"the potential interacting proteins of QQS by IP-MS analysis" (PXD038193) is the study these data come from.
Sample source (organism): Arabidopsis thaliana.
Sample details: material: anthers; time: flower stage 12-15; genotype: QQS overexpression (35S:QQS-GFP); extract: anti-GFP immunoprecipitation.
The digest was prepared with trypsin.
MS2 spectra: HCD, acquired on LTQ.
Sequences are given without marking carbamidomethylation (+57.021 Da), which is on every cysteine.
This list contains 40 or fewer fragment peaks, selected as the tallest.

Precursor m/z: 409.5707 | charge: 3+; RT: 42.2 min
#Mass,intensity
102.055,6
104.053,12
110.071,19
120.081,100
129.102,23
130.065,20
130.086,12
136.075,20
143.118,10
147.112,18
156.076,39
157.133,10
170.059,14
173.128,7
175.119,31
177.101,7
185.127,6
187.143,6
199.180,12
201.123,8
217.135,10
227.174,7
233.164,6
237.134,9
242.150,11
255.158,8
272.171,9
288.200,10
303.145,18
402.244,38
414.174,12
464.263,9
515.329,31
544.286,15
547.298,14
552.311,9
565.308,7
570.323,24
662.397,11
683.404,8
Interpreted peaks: imm H = 110.071; imm F = 120.081; y1 = 175.119; b2 = 237.134; y2 = 288.200; y3 = 402.244; b5 = 464.263; y4 = 515.329; b6-H2O = 547.298; b6 = 565.308; y5 = 662.397
Proposed peptide: VHGGLTFLNLR [high, 99%]
Calculated mass: 1225.6931 Da; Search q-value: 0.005; Observed mass: 1225.690 Da; Order taken from the database: V1-H2, G3-L5